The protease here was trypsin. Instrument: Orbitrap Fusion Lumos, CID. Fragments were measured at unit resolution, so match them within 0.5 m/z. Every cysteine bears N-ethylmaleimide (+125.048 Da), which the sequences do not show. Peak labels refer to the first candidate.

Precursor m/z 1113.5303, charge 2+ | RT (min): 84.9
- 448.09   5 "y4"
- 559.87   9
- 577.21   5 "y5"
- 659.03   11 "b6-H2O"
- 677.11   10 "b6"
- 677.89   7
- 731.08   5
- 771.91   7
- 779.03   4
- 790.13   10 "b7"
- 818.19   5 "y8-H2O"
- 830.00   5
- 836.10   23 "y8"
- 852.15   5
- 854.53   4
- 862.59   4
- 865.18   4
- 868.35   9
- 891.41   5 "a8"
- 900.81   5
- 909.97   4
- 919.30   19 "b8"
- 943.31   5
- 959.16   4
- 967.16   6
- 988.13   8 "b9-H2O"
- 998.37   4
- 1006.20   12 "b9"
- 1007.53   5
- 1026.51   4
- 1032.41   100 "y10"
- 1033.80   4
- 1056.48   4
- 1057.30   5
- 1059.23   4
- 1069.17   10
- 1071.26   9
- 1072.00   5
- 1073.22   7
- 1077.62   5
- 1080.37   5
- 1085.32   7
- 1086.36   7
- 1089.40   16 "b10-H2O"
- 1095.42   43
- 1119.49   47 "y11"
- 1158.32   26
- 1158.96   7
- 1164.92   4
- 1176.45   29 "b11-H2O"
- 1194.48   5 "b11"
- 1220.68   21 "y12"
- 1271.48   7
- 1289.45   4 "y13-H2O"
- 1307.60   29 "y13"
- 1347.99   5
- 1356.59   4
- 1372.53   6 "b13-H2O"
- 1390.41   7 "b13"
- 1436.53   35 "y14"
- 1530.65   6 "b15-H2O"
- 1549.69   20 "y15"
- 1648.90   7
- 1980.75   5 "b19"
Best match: EGDLYVIESTSPVGTTEAMAR (very high, 99%)
Mods: none; Calculated mass: 2225.0522 Da; Mass error: -2.8 ppm; Matched intensity: 62%; Backbone bonds with an ion: 10 of 20; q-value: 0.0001; Neutral mass: 2225.046 Da; Residues whose order the peaks leave open: E1-V6, P12-V13, G14-T16, A18-M19, A20-R21